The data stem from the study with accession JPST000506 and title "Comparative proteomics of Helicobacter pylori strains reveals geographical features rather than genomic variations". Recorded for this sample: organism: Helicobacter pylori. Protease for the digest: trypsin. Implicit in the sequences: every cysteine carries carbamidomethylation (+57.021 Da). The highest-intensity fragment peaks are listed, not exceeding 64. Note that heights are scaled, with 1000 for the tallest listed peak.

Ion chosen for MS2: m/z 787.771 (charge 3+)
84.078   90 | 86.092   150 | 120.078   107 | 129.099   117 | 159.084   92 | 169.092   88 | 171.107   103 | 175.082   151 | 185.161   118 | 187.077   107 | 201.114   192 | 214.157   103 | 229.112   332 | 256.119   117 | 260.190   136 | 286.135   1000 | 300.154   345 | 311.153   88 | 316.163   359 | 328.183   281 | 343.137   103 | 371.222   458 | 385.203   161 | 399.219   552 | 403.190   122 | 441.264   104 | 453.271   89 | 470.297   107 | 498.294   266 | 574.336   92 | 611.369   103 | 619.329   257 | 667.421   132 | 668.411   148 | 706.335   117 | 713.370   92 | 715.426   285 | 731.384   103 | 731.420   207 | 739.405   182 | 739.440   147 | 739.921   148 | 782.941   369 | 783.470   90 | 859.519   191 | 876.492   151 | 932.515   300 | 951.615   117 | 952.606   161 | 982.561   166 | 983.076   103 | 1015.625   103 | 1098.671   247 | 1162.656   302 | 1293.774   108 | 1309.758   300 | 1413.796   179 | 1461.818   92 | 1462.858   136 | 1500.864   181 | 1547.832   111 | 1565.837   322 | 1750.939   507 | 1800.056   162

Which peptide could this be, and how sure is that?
{"VADLVLWSPAFFGVKPNM(ox)IIK": "very high"}

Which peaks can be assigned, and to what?
260.190 y2, 731.420 y6, 859.519 y7, 1015.625 y9, 1162.656 y10, 1309.758 y11, 739.405 y13++, 782.941 y14++, 1750.939 y15, 932.515 y16++, 171.107 b2, 286.135 b3, 399.219 b4, 498.294 b5, 611.369 b6, 667.421 y6-CH4SO, 1098.671 y10-CH4SO, 1500.864 y14-CH4SO, 1547.832 y14-NH3, 470.297 a5, 300.154 int. ADL, 316.163 int. PAF, 328.183 int. DLV, 619.329 int. PAFFGV, 120.078 imm F